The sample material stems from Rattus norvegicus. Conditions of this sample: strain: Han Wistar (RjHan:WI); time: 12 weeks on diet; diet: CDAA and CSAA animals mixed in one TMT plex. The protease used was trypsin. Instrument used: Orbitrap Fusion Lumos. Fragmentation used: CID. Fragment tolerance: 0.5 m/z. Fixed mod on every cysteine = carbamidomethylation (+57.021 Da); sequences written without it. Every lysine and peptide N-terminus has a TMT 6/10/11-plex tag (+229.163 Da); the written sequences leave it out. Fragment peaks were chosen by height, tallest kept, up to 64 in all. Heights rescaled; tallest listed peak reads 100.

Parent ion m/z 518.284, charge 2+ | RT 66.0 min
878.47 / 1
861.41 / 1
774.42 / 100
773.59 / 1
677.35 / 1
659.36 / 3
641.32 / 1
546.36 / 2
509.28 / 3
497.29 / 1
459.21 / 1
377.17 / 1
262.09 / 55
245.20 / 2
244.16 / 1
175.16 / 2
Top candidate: SAASLN[Deamidated]SR - 99%
Modified residues: deamidation on N6
Molecular formula: C39[13C]4H75N12[15N]O16
Calculated monoisotopic mass: 1034.5559 Da
Precursor neutral mass: 1034.553 Da
Order not fixed by the main ion series: S1-A3
Matched peaks: 175.16 is y1; 245.20 is y2-NH3; 262.09 is y2; 377.17 is y3; 459.21 is b3; 509.28 is precursor-H2O²⁺; 546.36 is b4; 641.32 is b5-H2O; 659.36 is b5; 774.42 is b6; 861.41 is b7